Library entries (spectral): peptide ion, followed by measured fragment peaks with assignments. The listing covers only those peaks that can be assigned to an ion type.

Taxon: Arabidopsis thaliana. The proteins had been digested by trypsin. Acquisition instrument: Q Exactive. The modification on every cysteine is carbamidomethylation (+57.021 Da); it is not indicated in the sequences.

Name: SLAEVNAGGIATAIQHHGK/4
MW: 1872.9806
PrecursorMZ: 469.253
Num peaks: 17
341.197 52 y3
446.244 42 y8(2+)
472.756 40 y9-H2O(2+)
481.763 100 y9(2+)
500.276 10 b5
538.310 18 y10(2+)
566.815 27 y11(2+)
589.285 24 y5-NH3
595.327 60 y12(2+)
606.316 49 y5
614.314 28 b6
630.834 38 y13(2+)
719.396 57 y6
790.443 79 y7
891.479 72 y8
912.486 40 b10
962.516 78 y9
Reliability: 99%